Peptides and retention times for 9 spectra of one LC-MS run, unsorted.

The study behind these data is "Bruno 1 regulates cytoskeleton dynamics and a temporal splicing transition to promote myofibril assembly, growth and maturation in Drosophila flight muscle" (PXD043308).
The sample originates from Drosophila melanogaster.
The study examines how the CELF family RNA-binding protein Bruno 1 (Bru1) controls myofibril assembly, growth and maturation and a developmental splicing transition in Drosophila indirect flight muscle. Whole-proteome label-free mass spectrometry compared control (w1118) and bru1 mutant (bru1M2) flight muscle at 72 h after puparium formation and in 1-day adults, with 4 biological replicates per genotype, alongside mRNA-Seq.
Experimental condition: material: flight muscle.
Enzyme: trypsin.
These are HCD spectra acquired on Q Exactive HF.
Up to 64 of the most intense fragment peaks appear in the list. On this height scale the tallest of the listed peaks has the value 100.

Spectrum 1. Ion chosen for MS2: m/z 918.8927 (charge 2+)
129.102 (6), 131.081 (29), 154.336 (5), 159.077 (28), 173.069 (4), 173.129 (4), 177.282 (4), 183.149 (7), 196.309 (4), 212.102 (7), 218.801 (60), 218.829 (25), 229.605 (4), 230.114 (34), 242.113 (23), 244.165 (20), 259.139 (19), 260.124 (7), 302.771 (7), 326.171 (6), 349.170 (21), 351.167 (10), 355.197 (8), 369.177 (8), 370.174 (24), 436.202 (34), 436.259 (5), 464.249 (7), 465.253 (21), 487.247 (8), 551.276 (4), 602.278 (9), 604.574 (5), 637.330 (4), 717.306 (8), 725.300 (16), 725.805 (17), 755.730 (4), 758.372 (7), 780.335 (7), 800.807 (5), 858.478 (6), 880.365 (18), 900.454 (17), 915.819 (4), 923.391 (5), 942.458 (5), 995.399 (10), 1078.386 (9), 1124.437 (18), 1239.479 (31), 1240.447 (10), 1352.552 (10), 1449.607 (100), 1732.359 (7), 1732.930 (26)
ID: SATQPLDEDYDDDQPK
Match probability: 0.99
Ion assignments: y2 = 244.17; y4 = 487.25; y5 = 602.28; y6 = 717.31; y7 = 880.37; y8 = 995.40; y9 = 1124.44; y10 = 1239.48; y11 = 1352.55; y12 = 1449.61; y12²⁺ = 725.30; b2 = 159.08; b3 = 260.12; y1-H2O = 129.10; y3-NH3 = 355.20; y13-H2O²⁺ = 780.34; b3-H2O = 242.11; b4-H2O = 370.17; a2 = 131.08; int(TQ-H2O) = 212.10; int(TQ) = 230.11; int(PLD) = 326.17; y12²⁺ isotope = 725.81
RT: 42.9 min

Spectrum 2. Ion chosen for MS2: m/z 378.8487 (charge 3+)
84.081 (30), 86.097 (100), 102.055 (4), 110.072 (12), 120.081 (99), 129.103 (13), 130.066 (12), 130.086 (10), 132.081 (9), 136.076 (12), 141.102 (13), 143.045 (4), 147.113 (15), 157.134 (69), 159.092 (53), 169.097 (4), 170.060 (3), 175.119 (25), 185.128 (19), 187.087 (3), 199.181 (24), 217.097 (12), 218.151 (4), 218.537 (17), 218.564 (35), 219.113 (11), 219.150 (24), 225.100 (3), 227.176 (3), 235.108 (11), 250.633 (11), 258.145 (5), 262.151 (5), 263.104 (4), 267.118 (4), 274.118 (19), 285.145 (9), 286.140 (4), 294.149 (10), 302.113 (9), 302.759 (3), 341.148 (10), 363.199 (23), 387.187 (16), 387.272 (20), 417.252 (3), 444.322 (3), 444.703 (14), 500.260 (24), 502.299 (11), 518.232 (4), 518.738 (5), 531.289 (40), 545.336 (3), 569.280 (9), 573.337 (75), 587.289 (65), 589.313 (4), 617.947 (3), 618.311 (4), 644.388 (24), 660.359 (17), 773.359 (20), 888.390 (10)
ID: VFDWSHTSR
Match probability: 0.99
Ion assignments: y1 = 175.12; y2 = 262.15; y3 = 363.20; y4 = 500.26; y4²⁺ = 250.63; y5 = 587.29; y5²⁺ = 294.15; y6 = 773.36; y6²⁺ = 387.19; y7 = 888.39; y7²⁺ = 444.70; y8²⁺ = 518.23; y5-H2O = 569.28; y5-H2O²⁺ = 285.15; a2 = 219.15; Imm-H = 110.07; Imm-F = 120.08; Imm-W = 159.09; y8²⁺ isotope = 518.74
RT: 40.4 min

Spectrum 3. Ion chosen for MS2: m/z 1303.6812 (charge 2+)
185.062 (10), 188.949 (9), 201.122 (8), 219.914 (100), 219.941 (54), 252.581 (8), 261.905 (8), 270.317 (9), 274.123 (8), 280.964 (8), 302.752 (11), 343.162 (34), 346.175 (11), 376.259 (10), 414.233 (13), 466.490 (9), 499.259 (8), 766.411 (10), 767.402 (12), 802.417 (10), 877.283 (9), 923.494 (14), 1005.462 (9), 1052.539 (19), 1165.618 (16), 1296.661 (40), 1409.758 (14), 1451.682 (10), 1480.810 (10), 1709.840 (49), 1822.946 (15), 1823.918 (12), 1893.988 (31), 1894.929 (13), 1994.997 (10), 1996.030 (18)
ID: VENVGLTAINDALMIENAMYAILK
Match probability: 0.99
Ion assignments: y8 = 923.49; y9 = 1052.54; y10 = 1165.62; y11 = 1296.66; y12 = 1409.76; y13 = 1480.81; y15 = 1709.84; y16 = 1822.95; y17 = 1893.99; y18 = 1995.00; b3 = 343.16; b5 = 499.26; b8-H2O = 766.41; b8-NH3 = 767.40; a2 = 201.12
RT: 103.8 min

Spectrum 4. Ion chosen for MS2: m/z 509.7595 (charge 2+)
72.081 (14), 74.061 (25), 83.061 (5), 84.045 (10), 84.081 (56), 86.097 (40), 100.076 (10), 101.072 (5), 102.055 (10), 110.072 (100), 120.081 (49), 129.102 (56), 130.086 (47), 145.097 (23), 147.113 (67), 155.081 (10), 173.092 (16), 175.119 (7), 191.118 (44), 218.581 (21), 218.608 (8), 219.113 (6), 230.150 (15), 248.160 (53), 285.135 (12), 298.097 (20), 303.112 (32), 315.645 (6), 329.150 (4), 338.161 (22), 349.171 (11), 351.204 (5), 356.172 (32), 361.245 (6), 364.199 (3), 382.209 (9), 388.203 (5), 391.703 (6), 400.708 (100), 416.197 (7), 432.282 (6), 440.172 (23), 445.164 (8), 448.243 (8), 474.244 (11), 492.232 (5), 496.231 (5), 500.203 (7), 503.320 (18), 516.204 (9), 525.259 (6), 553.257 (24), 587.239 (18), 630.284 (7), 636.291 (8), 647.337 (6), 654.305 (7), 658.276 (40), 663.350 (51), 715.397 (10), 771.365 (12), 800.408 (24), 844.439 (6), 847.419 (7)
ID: AFHC[+57.0215]AAITK
Match probability: 0.99
Ion assignments: y1 = 147.11; y2 = 248.16; y3 = 361.25; y4 = 432.28; y5 = 503.32; y6 = 663.35; y7 = 800.41; y7²⁺ = 400.71; y8²⁺ = 474.24; b2 = 219.11; b3 = 356.17; b4 = 516.20; b5 = 587.24; b6 = 658.28; b7 = 771.37; y1-H2O = 129.10; y1-NH3 = 130.09; y2-H2O = 230.15; y7-H2O²⁺ = 391.70; b3-H2O = 338.16; a2 = 191.12; a6 = 630.28; int(FH) = 285.14; int(HC[+57.0215]) = 298.10; int(C[+57.0215]AA) = 303.11; int(C[+57.0215]AAI) = 416.20; int(HC[+57.0215]AA) = 440.17; int(FHC[+57.0215]) = 445.16; Imm-T = 74.06; Imm-K-NH3 = 84.08; Imm-L/I = 86.10; Imm-H = 110.07; Imm-F = 120.08
Further peaks fit a co-eluting peptide: ATEGPIVSDK (2+, m/z 508.77): b2 = 173.09; y3 = 349.17; y4 = 448.24; y7 = 715.40; y8 = 844.44
RT: 30.0 min

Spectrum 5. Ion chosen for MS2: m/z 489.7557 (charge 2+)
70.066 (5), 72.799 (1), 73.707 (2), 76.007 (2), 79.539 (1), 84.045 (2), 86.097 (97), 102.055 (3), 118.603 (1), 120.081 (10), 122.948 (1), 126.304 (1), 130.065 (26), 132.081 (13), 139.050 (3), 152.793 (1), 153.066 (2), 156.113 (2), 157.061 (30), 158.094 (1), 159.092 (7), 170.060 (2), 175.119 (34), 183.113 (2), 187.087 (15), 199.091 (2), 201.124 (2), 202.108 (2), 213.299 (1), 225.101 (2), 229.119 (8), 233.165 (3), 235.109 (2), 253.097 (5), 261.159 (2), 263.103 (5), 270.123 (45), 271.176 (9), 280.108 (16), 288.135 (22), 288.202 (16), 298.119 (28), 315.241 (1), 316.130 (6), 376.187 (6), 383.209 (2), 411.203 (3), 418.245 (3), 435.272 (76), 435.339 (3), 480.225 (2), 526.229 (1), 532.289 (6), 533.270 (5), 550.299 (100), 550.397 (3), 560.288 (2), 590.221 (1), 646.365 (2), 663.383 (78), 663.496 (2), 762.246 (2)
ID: EWLDFLR
Match probability: 0.99
Ion assignments: y1 = 175.12; y2 = 288.20; y3 = 435.27; y4 = 550.30; y5 = 663.38; b2 = 316.13; y1-NH3 = 158.09; y2-NH3 = 271.18; y3-NH3 = 418.25; y4-H2O = 532.29; y4-NH3 = 533.27; b2-H2O = 298.12; b3-H2O = 411.20; b4-H2O = 526.23; a1 = 102.06; a2 = 288.14; int(LD-CO) = 201.12; int(LD) = 229.12; int(FL-CO) = 233.17; int(DF-CO) = 235.11; int(FL) = 261.16; int(DF) = 263.10; int(LDF) = 376.19; Imm-E-H2O = 84.05; Imm-L/I = 86.10; Imm-F = 120.08; Imm-W = 159.09
RT: 69.6 min

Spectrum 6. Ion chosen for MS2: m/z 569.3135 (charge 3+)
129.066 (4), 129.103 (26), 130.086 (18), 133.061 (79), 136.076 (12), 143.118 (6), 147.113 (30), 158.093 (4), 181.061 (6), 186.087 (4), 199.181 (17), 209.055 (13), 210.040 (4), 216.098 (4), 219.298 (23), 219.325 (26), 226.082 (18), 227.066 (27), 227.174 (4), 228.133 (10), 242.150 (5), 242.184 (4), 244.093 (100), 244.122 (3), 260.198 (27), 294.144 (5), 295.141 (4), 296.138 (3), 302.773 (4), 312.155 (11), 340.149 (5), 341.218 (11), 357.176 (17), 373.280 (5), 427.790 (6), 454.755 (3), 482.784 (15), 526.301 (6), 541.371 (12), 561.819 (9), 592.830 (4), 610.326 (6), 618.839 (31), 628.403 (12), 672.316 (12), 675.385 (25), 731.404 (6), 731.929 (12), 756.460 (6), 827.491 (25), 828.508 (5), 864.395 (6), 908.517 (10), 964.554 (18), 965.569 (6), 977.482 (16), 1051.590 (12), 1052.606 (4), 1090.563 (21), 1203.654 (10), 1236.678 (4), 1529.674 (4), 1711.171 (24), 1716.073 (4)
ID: DQLINASHAQSPAILK
Match probability: 0.99
Ion assignments: y1 = 147.11; y2 = 260.20; y3 = 373.28; y5 = 541.37; y6 = 628.40; y7 = 756.46; y8 = 827.49; y9 = 964.55; y9²⁺ = 482.78; y10 = 1051.59; y10²⁺ = 526.30; y11²⁺ = 561.82; y12 = 1236.68; y12²⁺ = 618.84; y13²⁺ = 675.39; y14²⁺ = 731.93; b2 = 244.09; b3 = 357.18; y1-H2O = 129.10; y1-NH3 = 130.09; y12-NH3²⁺ = 610.33; b2-H2O = 226.08; b2-NH3 = 227.07; b3-NH3 = 340.15; a2 = 216.10; int(NA-CO) = 158.09; int(NA) = 186.09; int(LI-CO) = 199.18; int(LI) = 227.17; int(IN) = 228.13; int(QL) = 242.15; int(ASH) = 296.14; int(LIN) = 341.22
RT: 47.6 min

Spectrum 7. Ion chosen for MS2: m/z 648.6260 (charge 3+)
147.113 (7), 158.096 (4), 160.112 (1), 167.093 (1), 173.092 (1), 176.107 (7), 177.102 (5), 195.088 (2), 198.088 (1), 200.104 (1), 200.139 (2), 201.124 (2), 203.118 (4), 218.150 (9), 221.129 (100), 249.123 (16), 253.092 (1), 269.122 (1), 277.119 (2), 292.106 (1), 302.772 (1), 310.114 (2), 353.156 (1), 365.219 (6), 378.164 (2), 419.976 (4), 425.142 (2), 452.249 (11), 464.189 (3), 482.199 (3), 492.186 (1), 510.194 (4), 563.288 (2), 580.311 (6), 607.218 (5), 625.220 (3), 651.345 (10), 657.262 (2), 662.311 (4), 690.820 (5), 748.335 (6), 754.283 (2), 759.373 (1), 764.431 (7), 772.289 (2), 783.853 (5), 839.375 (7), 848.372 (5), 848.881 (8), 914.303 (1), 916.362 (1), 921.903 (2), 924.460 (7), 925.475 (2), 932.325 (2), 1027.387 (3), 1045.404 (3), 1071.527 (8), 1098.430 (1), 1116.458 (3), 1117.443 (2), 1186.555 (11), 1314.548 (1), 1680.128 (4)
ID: TFEADGHDFC[+57.0215]LAQSFAK
Match probability: 0.99
Ion assignments: y1 = 147.11; y2 = 218.15; y3 = 365.22; y4 = 452.25; y5 = 580.31; y6 = 651.35; y7 = 764.43; y8 = 924.46; y9 = 1071.53; y10 = 1186.56; y11²⁺ = 662.31; y12²⁺ = 690.82; y13²⁺ = 748.34; y14²⁺ = 783.85; y15²⁺ = 848.37; y16²⁺ = 921.90; b2 = 249.12; b3 = 378.16; y2-H2O = 200.14; y2-NH3 = 201.12; y5-NH3 = 563.29; y15-H2O²⁺ = 839.38; a2 = 221.13; int(GH-CO) = 167.09; int(GH) = 195.09; int(AQ) = 200.10; int(HD) = 253.09; int(FE) = 277.12; int(DGH) = 310.11; int(DGHD) = 425.14; y15²⁺ isotope = 848.88
RT: 57.2 min

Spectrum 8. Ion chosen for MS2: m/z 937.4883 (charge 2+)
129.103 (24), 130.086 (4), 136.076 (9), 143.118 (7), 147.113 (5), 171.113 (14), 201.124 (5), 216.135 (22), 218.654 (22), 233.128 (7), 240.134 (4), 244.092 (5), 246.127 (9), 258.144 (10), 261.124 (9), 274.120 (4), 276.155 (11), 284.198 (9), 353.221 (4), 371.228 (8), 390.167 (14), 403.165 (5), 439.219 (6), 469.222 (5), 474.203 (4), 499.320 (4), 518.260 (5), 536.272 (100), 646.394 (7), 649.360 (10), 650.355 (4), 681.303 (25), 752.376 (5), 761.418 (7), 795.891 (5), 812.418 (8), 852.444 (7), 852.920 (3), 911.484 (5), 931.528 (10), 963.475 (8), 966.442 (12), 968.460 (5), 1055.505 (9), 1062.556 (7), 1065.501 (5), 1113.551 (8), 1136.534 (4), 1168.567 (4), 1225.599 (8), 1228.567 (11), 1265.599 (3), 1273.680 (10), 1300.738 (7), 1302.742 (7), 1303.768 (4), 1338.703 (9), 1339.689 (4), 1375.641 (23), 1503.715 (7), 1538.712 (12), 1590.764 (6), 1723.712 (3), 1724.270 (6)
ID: VALSKFDSDVYLPYEK
Match probability: 0.99
Ion assignments: y1 = 147.11; y2 = 276.16; y3 = 439.22; y4 = 536.27; y5 = 649.36; y6 = 812.42; y7 = 911.48; y9 = 1113.55; y10 = 1228.57; y11 = 1375.64; y12 = 1503.72; y12²⁺ = 752.38; y13 = 1590.76; y13²⁺ = 795.89; y14²⁺ = 852.44; b2 = 171.11; b3 = 284.20; b4 = 371.23; b5 = 499.32; b6 = 646.39; b7 = 761.42; b9 = 963.48; b10 = 1062.56; b11 = 1225.60; b12 = 1338.70; y1-H2O = 129.10; y1-NH3 = 130.09; y2-H2O = 258.14; y4-H2O = 518.26; b4-H2O = 353.22; a2 = 143.12; int(LS) = 201.12; int(SK) = 216.14; int(PY-CO) = 233.13; int(PY) = 261.12; int(PYE) = 390.17; Imm-Y = 136.08
RT: 57.5 min

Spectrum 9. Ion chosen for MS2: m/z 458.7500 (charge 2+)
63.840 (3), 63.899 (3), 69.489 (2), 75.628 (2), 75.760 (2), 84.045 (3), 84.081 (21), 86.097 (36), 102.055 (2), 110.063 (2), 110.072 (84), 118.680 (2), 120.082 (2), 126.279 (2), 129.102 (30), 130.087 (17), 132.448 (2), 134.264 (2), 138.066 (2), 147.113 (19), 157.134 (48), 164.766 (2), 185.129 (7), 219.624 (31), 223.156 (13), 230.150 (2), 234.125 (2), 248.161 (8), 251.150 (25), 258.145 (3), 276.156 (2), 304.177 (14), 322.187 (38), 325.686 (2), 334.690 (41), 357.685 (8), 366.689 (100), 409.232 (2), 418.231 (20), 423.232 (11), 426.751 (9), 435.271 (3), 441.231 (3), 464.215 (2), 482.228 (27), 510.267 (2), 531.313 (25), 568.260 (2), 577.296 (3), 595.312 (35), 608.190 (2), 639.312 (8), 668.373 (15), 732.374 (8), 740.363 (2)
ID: ALHLSM[+15.9949]TK
Match probability: 0.99
Ion assignments: y1 = 147.11; y2 = 248.16; y4 = 482.23; y5 = 595.31; y6 = 732.37; y6²⁺ = 366.69; y7²⁺ = 423.23; b2 = 185.13; b3 = 322.19; b4 = 435.27; y1-H2O = 129.10; y1-NH3 = 130.09; y2-H2O = 230.15; y4-CH4SO = 418.23; y4-H2O = 464.22; y5-CH4SO = 531.31; y5-H2O = 577.30; y6-CH4SO = 668.37; y6-CH4SO²⁺ = 334.69; y6-H2O²⁺ = 357.69; b3-H2O = 304.18; a2 = 157.13; precursor-CH4SO²⁺ = 426.75; int(LH-CO) = 223.16; int(LH) = 251.15; Imm-K-NH3 = 84.08; Imm-L/I = 86.10; Imm-H = 110.07
RT: 24.6 min